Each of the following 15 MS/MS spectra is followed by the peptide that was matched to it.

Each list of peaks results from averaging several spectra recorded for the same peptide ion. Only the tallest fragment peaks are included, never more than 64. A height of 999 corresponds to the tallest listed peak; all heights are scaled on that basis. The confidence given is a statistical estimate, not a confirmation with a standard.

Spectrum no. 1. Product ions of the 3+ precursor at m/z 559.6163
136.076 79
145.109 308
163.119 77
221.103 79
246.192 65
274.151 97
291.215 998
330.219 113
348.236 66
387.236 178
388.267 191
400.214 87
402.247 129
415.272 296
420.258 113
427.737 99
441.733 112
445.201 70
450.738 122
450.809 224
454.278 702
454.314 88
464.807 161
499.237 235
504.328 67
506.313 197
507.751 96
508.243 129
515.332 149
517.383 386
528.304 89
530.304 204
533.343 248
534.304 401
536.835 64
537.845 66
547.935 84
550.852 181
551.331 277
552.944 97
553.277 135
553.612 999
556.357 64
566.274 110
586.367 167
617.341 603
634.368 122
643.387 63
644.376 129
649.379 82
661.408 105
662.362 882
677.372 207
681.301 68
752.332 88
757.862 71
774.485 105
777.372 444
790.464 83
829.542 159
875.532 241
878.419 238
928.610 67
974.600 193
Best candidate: [+144.1021]-ELFQHTC[+57.0215]YYK[+144.1021]
Confidence: near certain, 99%
Modifications: an iTRAQ 4-plex tag on the N-terminus, carbamidomethylation on C7 and an iTRAQ 4-plex tag on K10 | Chemical formula: C72[13C]6H113N17[15N]2O20S | Calculated mass: 1675.8272 Da | Bond coverage: 9 of 9
Peak identities: 291.215 [y1]; 454.278 [y2]; 617.341 [y3]; 777.372 [y4]; 878.419 [y5]; 508.243 [y6²⁺]; 274.151 [b1]; 387.236 [b2]; 534.304 [b3]; 662.362 [b4]; 400.214 [b5²⁺]; 450.738 [b6²⁺]; 499.237 [y6-H2O²⁺]; 441.733 [b6-H2O²⁺]; 506.313 [a3]; 634.368 [a4]; 553.612 [precursor-H2O³⁺]; 136.076 [immonium Y]; 145.109 [intact tag]

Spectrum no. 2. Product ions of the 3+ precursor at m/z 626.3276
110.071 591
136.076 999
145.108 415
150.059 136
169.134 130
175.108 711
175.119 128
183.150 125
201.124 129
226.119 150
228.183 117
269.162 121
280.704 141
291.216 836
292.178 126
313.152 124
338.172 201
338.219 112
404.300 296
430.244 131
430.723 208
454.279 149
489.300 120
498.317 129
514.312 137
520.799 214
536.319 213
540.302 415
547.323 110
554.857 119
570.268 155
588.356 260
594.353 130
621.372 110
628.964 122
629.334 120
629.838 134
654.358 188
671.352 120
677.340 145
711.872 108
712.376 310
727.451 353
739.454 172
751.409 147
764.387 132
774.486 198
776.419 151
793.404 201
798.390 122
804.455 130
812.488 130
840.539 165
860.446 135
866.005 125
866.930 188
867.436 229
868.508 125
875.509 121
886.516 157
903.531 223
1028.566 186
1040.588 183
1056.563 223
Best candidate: [+144.1021]-FYDLDGFAEDRIK[+144.1021]
Confidence: near certain, 99%
Modifications: an iTRAQ 4-plex tag on the N-terminus and an iTRAQ 4-plex tag on K13 | Chemical formula: C81[13C]6H129N19[15N]2O25 | Calculated mass: 1875.9610 Da | Bond coverage: 9 of 12
Peak identities: 291.216 [y1]; 404.300 [y2]; 280.704 [y3²⁺]; 338.219 [y4²⁺]; 875.509 [y6]; 540.302 [y8²⁺]; 654.358 [y10²⁺]; 711.872 [y11²⁺]; 793.404 [y12²⁺]; 292.178 [b1]; 570.268 [b3]; 136.076 [immonium Y]; 145.108 [intact tag]

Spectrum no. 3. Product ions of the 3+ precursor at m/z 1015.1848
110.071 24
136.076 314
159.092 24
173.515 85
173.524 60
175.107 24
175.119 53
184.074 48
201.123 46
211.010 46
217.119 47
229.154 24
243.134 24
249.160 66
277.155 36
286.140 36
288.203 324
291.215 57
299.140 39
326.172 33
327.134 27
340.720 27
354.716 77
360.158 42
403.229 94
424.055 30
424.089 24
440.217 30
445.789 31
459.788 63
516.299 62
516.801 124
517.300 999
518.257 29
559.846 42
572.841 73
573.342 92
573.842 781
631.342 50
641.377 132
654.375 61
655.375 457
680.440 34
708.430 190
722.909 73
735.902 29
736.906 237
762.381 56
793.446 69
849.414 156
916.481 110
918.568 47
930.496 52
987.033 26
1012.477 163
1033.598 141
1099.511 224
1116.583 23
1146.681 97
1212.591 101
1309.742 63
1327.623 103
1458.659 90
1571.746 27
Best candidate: [+144.1021]-AK[+144.1021]GYPIDLYYLMDLSYSMLDDLR
Confidence: near certain, 99%
Modifications: an iTRAQ 4-plex tag on the N-terminus and an iTRAQ 4-plex tag on K2 | Chemical formula: C134[13C]6H215N29[15N]2O40S2 | Calculated mass: 3042.5326 Da | Bond coverage: 18 of 22
Peak identities: 175.119 [y1]; 288.203 [y2]; 403.229 [y3]; 518.257 [y4]; 631.342 [y5]; 762.381 [y6]; 849.414 [y7]; 1012.477 [y8]; 1099.511 [y9]; 1212.591 [y10]; 1327.623 [y11]; 1458.659 [y12]; 1571.746 [y13]; 708.430 [b4]; 354.716 [b4²⁺]; 918.568 [b6]; 459.788 [b6²⁺]; 1033.598 [b7]; 517.300 [b7²⁺]; 1146.681 [b8]; 573.842 [b8²⁺]; 1309.742 [b9]; 655.375 [b9²⁺]; 736.906 [b10²⁺]; 793.446 [b11²⁺]; 916.481 [b13²⁺]; 680.440 [a4]; 201.123 [int LS]; 249.160 [int LY-CO]; 277.155 [int LY]; 299.140 [int YY-CO]; 326.172 [int PID]; 327.134 [int YY]; 360.158 [int LMD]; 440.217 [int LYY]; 136.076 [immonium Y]

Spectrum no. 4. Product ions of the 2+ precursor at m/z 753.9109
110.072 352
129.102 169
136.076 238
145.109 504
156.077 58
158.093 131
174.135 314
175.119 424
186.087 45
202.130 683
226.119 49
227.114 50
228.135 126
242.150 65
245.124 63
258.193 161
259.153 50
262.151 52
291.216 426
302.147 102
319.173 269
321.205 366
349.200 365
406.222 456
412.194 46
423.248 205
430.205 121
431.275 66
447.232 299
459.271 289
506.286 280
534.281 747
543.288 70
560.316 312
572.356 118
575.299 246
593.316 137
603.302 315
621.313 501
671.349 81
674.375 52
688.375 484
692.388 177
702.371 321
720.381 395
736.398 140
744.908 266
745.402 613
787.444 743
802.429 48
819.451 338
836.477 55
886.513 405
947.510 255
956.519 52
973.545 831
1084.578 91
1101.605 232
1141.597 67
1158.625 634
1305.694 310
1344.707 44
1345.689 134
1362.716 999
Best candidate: [+144.1021]-GFGQSVVQLQGSR
Confidence: near certain, 99%
Modifications: an iTRAQ 4-plex tag on the N-terminus | Chemical formula: C62[13C]3H107N20[15N]O20 | Calculated mass: 1505.8072 Da | Bond coverage: 12 of 12
Peak identities: 175.119 [y1]; 262.151 [y2]; 319.173 [y3]; 447.232 [y4]; 560.316 [y5]; 688.375 [y6]; 787.444 [y7]; 886.513 [y8]; 973.545 [y9]; 1101.605 [y10]; 1158.625 [y11]; 1305.694 [y12]; 202.130 [b1]; 349.200 [b2]; 406.222 [b3]; 534.281 [b4]; 621.313 [b5]; 720.381 [b6]; 819.451 [b7]; 947.510 [b8]; 158.093 [y1-NH3]; 245.124 [y2-NH3]; 302.147 [y3-NH3]; 430.205 [y4-NH3]; 543.288 [y5-NH3]; 671.349 [y6-NH3]; 956.519 [y9-NH3]; 1084.578 [y10-NH3]; 1141.597 [y11-NH3]; 603.302 [b5-H2O]; 702.371 [b6-H2O]; 802.429 [b7-NH3]; 174.135 [a1]; 321.205 [a2]; 506.286 [a4]; 593.316 [a5]; 692.388 [a6]; 744.908 [precursor-H2O²⁺]; 745.402 [precursor-NH3²⁺]; 186.087 [int GQ]; 228.135 [int VQ]; 242.150 [int QL]; 145.109 [intact tag]

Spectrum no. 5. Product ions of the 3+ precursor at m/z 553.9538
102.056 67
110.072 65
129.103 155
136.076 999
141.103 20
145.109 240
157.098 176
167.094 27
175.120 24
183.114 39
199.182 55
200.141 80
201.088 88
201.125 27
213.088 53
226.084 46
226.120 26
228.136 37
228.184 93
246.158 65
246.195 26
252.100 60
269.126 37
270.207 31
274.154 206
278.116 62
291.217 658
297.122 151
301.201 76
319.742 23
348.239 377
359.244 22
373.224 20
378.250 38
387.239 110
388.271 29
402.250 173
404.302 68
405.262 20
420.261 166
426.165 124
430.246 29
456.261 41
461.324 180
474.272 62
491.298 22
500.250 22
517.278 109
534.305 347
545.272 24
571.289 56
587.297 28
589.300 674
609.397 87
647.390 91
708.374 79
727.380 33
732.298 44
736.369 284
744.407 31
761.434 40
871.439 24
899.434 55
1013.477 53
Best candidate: [+144.1021]-EISDFYNINEK[+144.1021]
Confidence: near certain, 99%
Modifications: an iTRAQ 4-plex tag on the N-terminus and an iTRAQ 4-plex tag on K11 | Chemical formula: C69[13C]6H114N16[15N]2O24 | Calculated mass: 1658.8395 Da | Bond coverage: 10 of 10
Peak identities: 291.217 [y1]; 420.261 [y2]; 534.305 [y3]; 647.390 [y4]; 761.434 [y5]; 274.154 [b1]; 387.239 [b2]; 474.272 [b3]; 589.300 [b4]; 736.369 [b5]; 899.434 [b6]; 1013.477 [b7]; 402.250 [y2-H2O]; 517.278 [y3-NH3]; 744.407 [y5-NH3]; 456.261 [b3-H2O]; 571.289 [b4-H2O]; 246.158 [a1]; 359.244 [a2]; 708.374 [a5]; 871.439 [a6]; 183.114 [int IS-H2O]; 200.141 [int NI-CO]; 201.125 [int IS]; 228.136 [int NI]; 278.116 [int YN]; 426.165 [int DFY]; 102.056 [immonium E]; 136.076 [immonium Y]; 145.109 [intact tag]

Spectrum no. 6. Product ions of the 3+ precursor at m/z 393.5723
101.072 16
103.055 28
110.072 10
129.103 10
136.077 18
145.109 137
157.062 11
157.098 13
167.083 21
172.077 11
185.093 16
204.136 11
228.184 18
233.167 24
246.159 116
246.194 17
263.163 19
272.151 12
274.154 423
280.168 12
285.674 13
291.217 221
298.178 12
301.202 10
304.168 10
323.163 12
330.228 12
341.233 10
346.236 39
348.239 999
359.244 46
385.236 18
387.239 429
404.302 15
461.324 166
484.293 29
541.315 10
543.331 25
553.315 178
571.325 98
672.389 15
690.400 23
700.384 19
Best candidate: [+144.1021]-ELPSFLGK[+144.1021]
Confidence: near certain, 99%
Modifications: an iTRAQ 4-plex tag on the N-terminus and an iTRAQ 4-plex tag on K8 | Chemical formula: C50[13C]6H91N11[15N]2O14 | Calculated mass: 1177.6950 Da | Bond coverage: 7 of 7
Peak identities: 291.217 [y1]; 348.239 [y2]; 461.324 [y3]; 274.154 [b1]; 387.239 [b2]; 484.293 [b3]; 571.325 [b4]; 330.228 [y2-H2O]; 553.315 [b4-H2O]; 700.384 [b5-H2O]; 246.159 [a1]; 359.244 [a2]; 543.331 [a4]; 157.098 [int PS-CO]; 167.083 [int PS-H2O]; 185.093 [int PS]; 280.168 [int LPS-H2O]; 298.178 [int LPS]; 145.109 [intact tag]

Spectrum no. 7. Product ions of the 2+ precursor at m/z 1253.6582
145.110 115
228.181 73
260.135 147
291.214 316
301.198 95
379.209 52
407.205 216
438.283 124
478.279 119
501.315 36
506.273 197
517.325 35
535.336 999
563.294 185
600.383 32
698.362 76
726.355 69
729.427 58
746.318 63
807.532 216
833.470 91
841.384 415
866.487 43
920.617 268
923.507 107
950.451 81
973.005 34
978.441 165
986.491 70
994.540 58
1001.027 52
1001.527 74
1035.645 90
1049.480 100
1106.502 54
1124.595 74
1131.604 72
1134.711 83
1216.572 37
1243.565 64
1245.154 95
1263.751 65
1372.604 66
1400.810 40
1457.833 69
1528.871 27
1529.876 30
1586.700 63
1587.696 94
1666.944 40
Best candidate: [+144.1021]-DFVGYDHAGHEVDLK[+144.1021]PFK[+144.1021]
Confidence: near certain, 99%
Modifications: an iTRAQ 4-plex tag on the N-terminus, an iTRAQ 4-plex tag on K15 and an iTRAQ 4-plex tag on K18 | Chemical formula: C108[13C]9H172N27[15N]3O31 | Calculated mass: 2505.3018 Da | Bond coverage: 17 of 17
Peak identities: 291.214 [y1]; 438.283 [y2]; 535.336 [y3]; 807.532 [y4]; 920.617 [y5]; 1035.645 [y6]; 1134.711 [y7]; 1263.751 [y8]; 1400.810 [y9]; 1457.833 [y10]; 729.427 [y10²⁺]; 1528.871 [y11]; 833.470 [y12²⁺]; 1001.027 [y15²⁺]; 260.135 [b1]; 407.205 [b2]; 506.273 [b3]; 563.294 [b4]; 726.355 [b5]; 841.384 [b6]; 978.441 [b7]; 1049.480 [b8]; 1106.502 [b9]; 1243.565 [b10]; 1372.604 [b11]; 1586.700 [b13]; 986.491 [b15²⁺]; 517.325 [y3-H2O]; 379.209 [a2]; 478.279 [a3]; 698.362 [a5]; 950.451 [a7]; 1245.154 [precursor-NH3²⁺]; 501.315 [int DLK[+144.1021]]; 600.383 [int VDLK[+144.1021]]; 145.110 [intact tag]; 1001.527 [y15²⁺ isotope]; 1529.876 [y11 isotope]; 1587.696 [b13 isotope]

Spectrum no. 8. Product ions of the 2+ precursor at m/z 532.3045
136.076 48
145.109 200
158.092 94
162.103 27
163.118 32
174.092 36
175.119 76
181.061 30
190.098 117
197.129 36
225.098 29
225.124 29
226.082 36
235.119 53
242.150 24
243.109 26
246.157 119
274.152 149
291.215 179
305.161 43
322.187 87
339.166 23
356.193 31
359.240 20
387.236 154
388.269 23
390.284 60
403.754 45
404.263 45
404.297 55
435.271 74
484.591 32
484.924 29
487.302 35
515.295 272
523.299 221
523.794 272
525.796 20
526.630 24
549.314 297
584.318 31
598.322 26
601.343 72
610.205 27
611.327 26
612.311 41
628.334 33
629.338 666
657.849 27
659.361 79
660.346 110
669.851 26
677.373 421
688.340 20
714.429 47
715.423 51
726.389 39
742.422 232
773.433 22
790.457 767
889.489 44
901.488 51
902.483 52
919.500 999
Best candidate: [+144.1021]-EIQNIFR
Confidence: near certain, 99%
Modifications: an iTRAQ 4-plex tag on the N-terminus | Chemical formula: C45[13C]3H78N13[15N]O13 | Calculated mass: 1062.5944 Da | Bond coverage: 6 of 6
Peak identities: 175.119 [y1]; 322.187 [y2]; 435.271 [y3]; 549.314 [y4]; 677.373 [y5]; 790.457 [y6]; 274.152 [b1]; 387.236 [b2]; 515.295 [b3]; 629.338 [b4]; 742.422 [b5]; 889.489 [b6]; 158.092 [y1-NH3]; 305.161 [y2-NH3]; 660.346 [y5-NH3]; 773.433 [y6-NH3]; 611.327 [b4-H2O]; 612.311 [b4-NH3]; 246.157 [a1]; 359.240 [a2]; 487.302 [a3]; 601.343 [a4]; 714.429 [a5]; 523.299 [precursor-H2O²⁺]; 523.794 [precursor-NH3²⁺]; 242.150 [int IQ]; 243.109 [int QN]; 356.193 [int IQN]; 145.109 [intact tag]

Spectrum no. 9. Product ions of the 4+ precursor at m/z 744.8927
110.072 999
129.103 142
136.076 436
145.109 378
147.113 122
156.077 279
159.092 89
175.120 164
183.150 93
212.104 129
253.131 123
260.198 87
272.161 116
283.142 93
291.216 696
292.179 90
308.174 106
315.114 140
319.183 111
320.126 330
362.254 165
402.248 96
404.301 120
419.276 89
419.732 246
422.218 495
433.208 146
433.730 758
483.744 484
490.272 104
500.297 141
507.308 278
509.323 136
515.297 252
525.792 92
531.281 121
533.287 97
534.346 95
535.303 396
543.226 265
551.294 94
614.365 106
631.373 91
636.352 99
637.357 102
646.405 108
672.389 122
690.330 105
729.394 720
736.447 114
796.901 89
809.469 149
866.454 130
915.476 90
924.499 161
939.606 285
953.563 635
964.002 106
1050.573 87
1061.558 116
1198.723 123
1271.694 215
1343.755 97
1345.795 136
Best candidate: [+144.1021]-AIADVDHIAPGC[+57.0215]LDLPLHDYNLQK[+144.1021]
Confidence: near certain, 99%
Modifications: an iTRAQ 4-plex tag on the N-terminus, carbamidomethylation on C12 and an iTRAQ 4-plex tag on K24 | Chemical formula: C127[13C]6H210N34[15N]2O39S | Calculated mass: 2975.5419 Da | Bond coverage: 15 of 23
Peak identities: 291.216 [y1]; 419.276 [y2]; 646.405 [y4]; 809.469 [y5]; 924.499 [y6]; 1061.558 [y7]; 531.281 [y7²⁺]; 1271.694 [y9]; 636.352 [y9²⁺]; 915.476 [y14²⁺]; 964.002 [y15²⁺]; 515.297 [b4]; 614.365 [b5]; 729.394 [b6]; 866.454 [b7]; 433.730 [b7²⁺]; 490.272 [b8²⁺]; 1050.573 [b9]; 525.792 [b9²⁺]; 796.901 [b14²⁺]; 402.248 [y2-NH3]; 315.114 [int PGC[+57.0215]]; 543.226 [int PGC[+57.0215]LD]; 110.072 [immonium H]; 136.076 [immonium Y]; 145.109 [intact tag]

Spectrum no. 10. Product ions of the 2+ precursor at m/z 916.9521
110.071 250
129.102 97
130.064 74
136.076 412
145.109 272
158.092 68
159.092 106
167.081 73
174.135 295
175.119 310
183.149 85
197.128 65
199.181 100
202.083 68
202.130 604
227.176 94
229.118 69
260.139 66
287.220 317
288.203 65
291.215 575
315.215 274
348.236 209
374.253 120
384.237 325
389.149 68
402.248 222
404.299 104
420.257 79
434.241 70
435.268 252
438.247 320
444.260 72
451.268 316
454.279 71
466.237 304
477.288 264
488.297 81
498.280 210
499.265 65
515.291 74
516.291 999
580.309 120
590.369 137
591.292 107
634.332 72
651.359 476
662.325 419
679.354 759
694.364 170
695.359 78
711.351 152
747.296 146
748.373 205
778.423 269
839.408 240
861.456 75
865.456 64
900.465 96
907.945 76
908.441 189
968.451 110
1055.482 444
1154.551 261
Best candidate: [+144.1021]-GISNYVSEQMEYIR
Confidence: near certain, 99%
Modifications: an iTRAQ 4-plex tag on the N-terminus | Chemical formula: C77[13C]3H125N20[15N]O26S | Calculated mass: 1831.8896 Da | Bond coverage: 13 of 13
Peak identities: 175.119 [y1]; 288.203 [y2]; 451.268 [y3]; 580.309 [y4]; 711.351 [y5]; 839.408 [y6]; 968.451 [y7]; 1055.482 [y8]; 1154.551 [y9]; 202.130 [b1]; 315.215 [b2]; 402.248 [b3]; 516.291 [b4]; 679.354 [b5]; 778.423 [b6]; 865.456 [b7]; 158.092 [y1-NH3]; 434.241 [y3-NH3]; 384.237 [b3-H2O]; 498.280 [b4-H2O]; 499.265 [b4-NH3]; 662.325 [b5-NH3]; 174.135 [a1]; 287.220 [a2]; 374.253 [a3]; 488.297 [a4]; 651.359 [a5]; 907.945 [precursor-H2O²⁺]; 908.441 [precursor-NH3²⁺]; 202.083 [int SN]; 389.149 [int EQM]; 136.076 [immonium Y]; 145.109 [intact tag]

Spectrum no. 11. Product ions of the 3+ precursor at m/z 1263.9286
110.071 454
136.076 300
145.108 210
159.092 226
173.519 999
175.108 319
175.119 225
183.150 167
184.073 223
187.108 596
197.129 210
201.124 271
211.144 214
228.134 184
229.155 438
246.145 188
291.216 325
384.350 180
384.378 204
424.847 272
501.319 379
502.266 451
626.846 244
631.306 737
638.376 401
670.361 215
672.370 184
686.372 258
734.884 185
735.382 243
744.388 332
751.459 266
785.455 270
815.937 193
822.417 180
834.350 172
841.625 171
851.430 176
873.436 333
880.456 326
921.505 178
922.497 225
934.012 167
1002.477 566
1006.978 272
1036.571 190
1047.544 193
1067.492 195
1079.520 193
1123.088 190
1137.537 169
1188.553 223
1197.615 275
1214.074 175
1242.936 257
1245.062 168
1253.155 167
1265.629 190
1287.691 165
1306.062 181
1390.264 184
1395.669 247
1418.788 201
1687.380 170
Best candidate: [+144.1021]-DLEELEEWISEM[+15.9949]LPTAC[+57.0215]DESYK[+144.1021]DATNIQR
Confidence: very likely, 90%
Modifications: an iTRAQ 4-plex tag on the N-terminus, oxidation on M12, carbamidomethylation on C17 and an iTRAQ 4-plex tag on K22 | Chemical formula: C156[13C]6H253N39[15N]2O59S2 | Calculated mass: 3788.7641 Da | Bond coverage: 12 of 28
Peak identities: 175.119 [y1]; 626.846 [y9²⁺]; 670.361 [y10²⁺]; 734.884 [y11²⁺]; 1006.978 [y16²⁺]; 1245.062 [y20²⁺]; 502.266 [b3]; 631.306 [b4]; 744.388 [b5]; 873.436 [b6]; 1002.477 [b7]; 1188.553 [b8]; 136.076 [immonium Y]; 159.092 [immonium W]; 145.108 [intact tag]; 735.382 [y11²⁺ isotope]

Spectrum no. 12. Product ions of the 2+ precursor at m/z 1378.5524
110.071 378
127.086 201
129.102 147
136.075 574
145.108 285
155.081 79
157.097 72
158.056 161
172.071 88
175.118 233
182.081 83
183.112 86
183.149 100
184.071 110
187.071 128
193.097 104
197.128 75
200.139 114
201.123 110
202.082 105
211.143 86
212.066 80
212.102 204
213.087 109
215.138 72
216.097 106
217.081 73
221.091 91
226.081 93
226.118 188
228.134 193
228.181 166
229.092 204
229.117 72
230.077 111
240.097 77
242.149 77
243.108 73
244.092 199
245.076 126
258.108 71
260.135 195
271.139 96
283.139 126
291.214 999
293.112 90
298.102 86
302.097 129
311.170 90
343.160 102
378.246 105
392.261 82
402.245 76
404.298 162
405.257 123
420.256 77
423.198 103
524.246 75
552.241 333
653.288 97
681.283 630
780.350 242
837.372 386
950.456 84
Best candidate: [+144.1021]-DYEEVGIESNEAEGEDEGYEADY
Confidence: very likely, 90%
Modifications: an iTRAQ 4-plex tag on the N-terminus | Chemical formula: C113[13C]3H162N25[15N]O52 | Calculated mass: 2755.0902 Da | Bond coverage: 8 of 22
Peak identities: 182.081 [y1]; 260.135 [b1]; 423.198 [b2]; 552.241 [b3]; 681.283 [b4]; 780.350 [b5]; 837.372 [b6]; 950.456 [b7]; 524.246 [a3]; 653.288 [a4]; 240.097 [int AEG-H2O]; 258.108 [int AEG]; 302.097 [int GED]; 136.075 [immonium Y]; 145.108 [intact tag]

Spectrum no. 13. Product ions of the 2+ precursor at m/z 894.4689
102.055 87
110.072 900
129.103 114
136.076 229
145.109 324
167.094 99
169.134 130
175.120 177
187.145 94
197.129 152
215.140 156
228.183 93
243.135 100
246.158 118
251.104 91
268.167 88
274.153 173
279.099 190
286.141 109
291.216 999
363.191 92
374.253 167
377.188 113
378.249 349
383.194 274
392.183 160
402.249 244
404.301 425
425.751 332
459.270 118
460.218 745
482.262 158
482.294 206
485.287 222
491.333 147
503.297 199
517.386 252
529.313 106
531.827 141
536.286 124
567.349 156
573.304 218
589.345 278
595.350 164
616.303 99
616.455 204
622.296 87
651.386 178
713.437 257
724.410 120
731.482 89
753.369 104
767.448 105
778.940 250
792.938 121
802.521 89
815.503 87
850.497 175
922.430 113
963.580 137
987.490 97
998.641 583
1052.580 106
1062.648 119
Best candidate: [+144.1021]-AEDIYGEVFEISK[+144.1021]
Confidence: near certain, 98%
Modifications: an iTRAQ 4-plex tag on the N-terminus and an iTRAQ 4-plex tag on K13 | Chemical formula: C76[13C]6H126N16[15N]2O26 | Calculated mass: 1786.9233 Da | Bond coverage: 8 of 12
Peak identities: 291.216 [y1]; 378.249 [y2]; 491.333 [y3]; 767.448 [y5]; 1052.580 [y8]; 460.218 [b3]; 573.304 [b4]; 922.430 [b7]; 286.141 [int GEV]; 392.183 [int DIY]; 102.055 [immonium E]; 136.076 [immonium Y]; 145.109 [intact tag]

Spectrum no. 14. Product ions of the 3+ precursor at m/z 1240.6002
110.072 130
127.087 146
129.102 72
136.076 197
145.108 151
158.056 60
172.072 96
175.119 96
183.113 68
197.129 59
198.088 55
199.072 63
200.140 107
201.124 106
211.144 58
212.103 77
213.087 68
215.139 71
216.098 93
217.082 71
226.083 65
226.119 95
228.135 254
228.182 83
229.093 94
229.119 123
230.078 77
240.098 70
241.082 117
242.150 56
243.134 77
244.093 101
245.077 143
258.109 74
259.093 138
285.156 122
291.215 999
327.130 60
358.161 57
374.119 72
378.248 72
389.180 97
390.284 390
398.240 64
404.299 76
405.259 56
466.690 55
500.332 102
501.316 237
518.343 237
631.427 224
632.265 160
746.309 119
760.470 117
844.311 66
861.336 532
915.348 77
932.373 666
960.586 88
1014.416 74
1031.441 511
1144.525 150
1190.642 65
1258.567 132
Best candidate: [+144.1021]-EDNENDAVLNIGIIDEEEQSSADDSLEIQVK[+144.1021]
Confidence: near certain, 99%
Modifications: an iTRAQ 4-plex tag on the N-terminus and an iTRAQ 4-plex tag on K31 | Chemical formula: C149[13C]6H251N39[15N]2O64 | Calculated mass: 3718.7789 Da | Bond coverage: 15 of 30
Peak identities: 291.215 [y1]; 390.284 [y2]; 518.343 [y3]; 631.427 [y4]; 760.470 [y5]; 960.586 [y7]; 1190.642 [y9]; 389.180 [b2]; 632.265 [b4]; 746.309 [b5]; 861.336 [b6]; 932.373 [b7]; 1031.441 [b8]; 1144.525 [b9]; 1258.567 [b10]; 500.332 [y3-H2O]; 501.316 [y3-NH3]; 844.311 [b6-NH3]; 915.348 [b7-NH3]; 1014.416 [b8-NH3]; 183.113 [int SL-H2O]; 198.088 [int QS-H2O]; 200.140 [int LN-CO]; 201.124 [int SL]; 215.139 [int LE-CO]; 216.098 [int QS]; 217.082 [int DE-CO]; 226.083 [int NE-H2O]; 228.135 [int LN]; 229.119 [int ID]; 230.078 [int DN]; 240.098 [int EQ-H2O]; 241.082 [int EE-H2O]; 242.150 [int IQ]; 243.134 [int LE]; 244.093 [int NE]; 245.077 [int DE]; 258.109 [int EQ]; 259.093 [int EE]; 285.156 [int NIG]; 358.161 [int IDE]; 374.119 [int DEE]; 398.240 [int AVLN]; 145.108 [intact tag]

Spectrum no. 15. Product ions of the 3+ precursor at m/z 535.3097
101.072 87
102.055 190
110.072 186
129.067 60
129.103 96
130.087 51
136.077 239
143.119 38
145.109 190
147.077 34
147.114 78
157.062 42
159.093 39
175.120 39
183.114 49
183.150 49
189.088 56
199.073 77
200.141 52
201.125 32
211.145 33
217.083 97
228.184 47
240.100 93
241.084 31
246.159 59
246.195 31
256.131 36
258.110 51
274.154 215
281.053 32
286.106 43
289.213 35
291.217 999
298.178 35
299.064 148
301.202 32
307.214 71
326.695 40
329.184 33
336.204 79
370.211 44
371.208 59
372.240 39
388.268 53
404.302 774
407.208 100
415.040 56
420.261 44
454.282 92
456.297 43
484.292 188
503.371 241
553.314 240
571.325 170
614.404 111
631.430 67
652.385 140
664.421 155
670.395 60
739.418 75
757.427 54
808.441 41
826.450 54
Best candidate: [+144.1021]-EPISVSSEQVLK[+144.1021]
Confidence: near certain, 99%
Modifications: an iTRAQ 4-plex tag on the N-terminus and an iTRAQ 4-plex tag on K12 | Chemical formula: C65[13C]6H122N16[15N]2O23 | Calculated mass: 1602.9072 Da | Bond coverage: 10 of 11
Peak identities: 291.217 [y1]; 404.302 [y2]; 503.371 [y3]; 631.430 [y4]; 274.154 [b1]; 371.208 [b2]; 484.292 [b3]; 571.325 [b4]; 670.395 [b5]; 757.427 [b6]; 614.404 [y4-NH3]; 553.314 [b4-H2O]; 652.385 [b5-H2O]; 739.418 [b6-H2O]; 826.450 [b7-H2O]; 246.159 [a1]; 456.297 [a3]; 183.114 [int IS-H2O]; 183.150 [int PI-CO]; 189.088 [int SE-CO]; 199.073 [int SE-H2O]; 201.125 [int IS]; 211.145 [int PI]; 217.083 [int SE]; 240.100 [int EQ-H2O]; 258.110 [int EQ]; 298.178 [int PIS]; 101.072 [immonium Q]; 102.055 [immonium E]; 145.109 [intact tag]

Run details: Source species: Plasmodium falciparum. The data were collected using HCD fragmentation.